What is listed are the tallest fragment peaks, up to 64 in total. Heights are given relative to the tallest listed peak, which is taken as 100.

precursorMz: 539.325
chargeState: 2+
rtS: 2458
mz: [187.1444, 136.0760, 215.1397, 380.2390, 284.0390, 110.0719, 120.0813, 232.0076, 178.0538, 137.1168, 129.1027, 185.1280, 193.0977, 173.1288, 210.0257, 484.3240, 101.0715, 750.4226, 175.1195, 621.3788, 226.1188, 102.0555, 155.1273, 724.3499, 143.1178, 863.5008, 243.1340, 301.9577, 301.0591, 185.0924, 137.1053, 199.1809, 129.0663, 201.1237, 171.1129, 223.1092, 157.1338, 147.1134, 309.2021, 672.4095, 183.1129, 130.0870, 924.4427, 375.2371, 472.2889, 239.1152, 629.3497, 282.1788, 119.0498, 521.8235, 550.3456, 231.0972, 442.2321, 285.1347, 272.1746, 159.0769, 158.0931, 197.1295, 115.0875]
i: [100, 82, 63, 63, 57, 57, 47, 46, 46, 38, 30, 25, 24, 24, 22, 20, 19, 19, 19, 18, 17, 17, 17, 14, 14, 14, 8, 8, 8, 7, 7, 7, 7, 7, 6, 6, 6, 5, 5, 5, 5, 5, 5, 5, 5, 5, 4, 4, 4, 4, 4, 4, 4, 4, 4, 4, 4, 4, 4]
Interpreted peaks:
155.1273	y1 +K[+8.0142]
380.2390	y3 +PQ
550.3456	y5 +GL
621.3788	y6 +A
750.4226	y7 +E
863.5008	y8 +I
215.1397	b2 +TL
137.1168	y1-H2O
197.1295	b2-H2O
187.1444	a2
101.0715	imm Q
102.0555	imm E
Ranked matches:
* TLIEAGLPQK[+8.0142] (secure, 99%)
Elemental formula: C42[13C]6H84N10[15N]2O15
Monoisotopic mass: 1076.6321 Da
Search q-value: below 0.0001
Protein match: Heterogeneous nuclear ribonucleoprotein R (HNRNPR, O43390)
Position in protein: 32-41
Measured neutral mass: 1076.635 Da
Order taken from the database: T1-L2, G6-L7, P8-Q9

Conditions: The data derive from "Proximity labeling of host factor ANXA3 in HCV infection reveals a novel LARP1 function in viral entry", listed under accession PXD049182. Sample details: organism: Homo sapiens; hepatitis C virus; strain: Huh7.5; material: cell lysate streptavidin pull-down; extract: biotinylated proteins, streptavidin enrichment, in-gel trypsin digest. Digestion was done with trypsin. The instrument was Q Exactive, and the fragmentation method was HCD.